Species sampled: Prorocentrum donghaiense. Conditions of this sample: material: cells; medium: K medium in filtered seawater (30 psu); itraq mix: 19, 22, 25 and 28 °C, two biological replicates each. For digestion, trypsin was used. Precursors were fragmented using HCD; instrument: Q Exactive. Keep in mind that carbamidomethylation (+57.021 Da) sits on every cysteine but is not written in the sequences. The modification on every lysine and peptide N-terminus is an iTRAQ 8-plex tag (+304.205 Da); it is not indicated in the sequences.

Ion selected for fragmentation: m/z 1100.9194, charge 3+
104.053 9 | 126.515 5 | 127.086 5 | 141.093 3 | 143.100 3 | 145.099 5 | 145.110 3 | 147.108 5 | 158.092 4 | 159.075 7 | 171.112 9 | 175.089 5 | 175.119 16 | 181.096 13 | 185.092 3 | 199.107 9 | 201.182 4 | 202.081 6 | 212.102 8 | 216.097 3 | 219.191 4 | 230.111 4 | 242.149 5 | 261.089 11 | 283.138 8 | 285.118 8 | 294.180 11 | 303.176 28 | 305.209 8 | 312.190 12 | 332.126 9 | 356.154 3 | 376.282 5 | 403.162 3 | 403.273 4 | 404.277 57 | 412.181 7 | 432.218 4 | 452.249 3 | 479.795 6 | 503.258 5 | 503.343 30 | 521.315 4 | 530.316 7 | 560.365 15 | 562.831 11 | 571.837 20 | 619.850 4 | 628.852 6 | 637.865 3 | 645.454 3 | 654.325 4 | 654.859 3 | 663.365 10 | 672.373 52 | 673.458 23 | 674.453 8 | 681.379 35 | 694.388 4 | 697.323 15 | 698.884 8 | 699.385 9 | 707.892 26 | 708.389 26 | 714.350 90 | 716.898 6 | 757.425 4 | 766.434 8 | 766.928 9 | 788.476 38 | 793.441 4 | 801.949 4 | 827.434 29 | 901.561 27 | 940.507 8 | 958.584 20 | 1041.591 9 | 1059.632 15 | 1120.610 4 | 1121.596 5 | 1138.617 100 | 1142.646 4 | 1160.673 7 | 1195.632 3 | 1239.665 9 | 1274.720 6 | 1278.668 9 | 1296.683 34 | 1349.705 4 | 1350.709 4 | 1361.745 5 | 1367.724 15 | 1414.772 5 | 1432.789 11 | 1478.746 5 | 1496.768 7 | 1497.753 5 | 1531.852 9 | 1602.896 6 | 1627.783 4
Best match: VVGIDLGTTNSAVAAMEAGTPTIIPNAEGAR
Confidence: very strong
Modified residues: only the fixed ones
Elemental formula: C134[13C]7H238N39[15N]O48S
Matched intensity: 69%
Backbone bonds with an ion: 26 of 30
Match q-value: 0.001
Fragment annotation:
104.053: immonium M
158.092: y1-NH3
159.075: int. GT
171.112: int. GI
175.119: y1
181.096: int. TP-H2O
199.107: int. TP
202.081: int. NS
212.102: int. PN
216.097: int. TN
230.111: int. AGT
242.149: int. AVA
261.089: int. ME
283.138: int. PNA
294.180: int. PTI-H2O
303.176: y3
305.209: intact tag
312.190: int. PTI
332.126: int. AME
376.282: a1
403.162: int. AAME
404.277: b1
412.181: int. PNAE
432.218: y4
503.258: y5
503.343: b2
560.365: b3
645.454: a4
673.458: b4
697.323: y7-NH3
714.350: y7
788.476: b5
827.434: y8
901.561: b6
940.507: y9
958.584: b7
1059.632: b8
1120.610: y11-H2O
1121.596: y11-NH3
1138.617: y11
1160.673: b9
1239.665: y12
1274.720: b10
1278.668: y13-H2O
1296.683: y13
1349.705: y14-H2O
1350.709: y14-NH3
1361.745: b11
1367.724: y14
1414.772: b12-H2O
1432.789: b12
1478.746: y15-H2O
1496.768: y15
1531.852: b13
1602.896: b14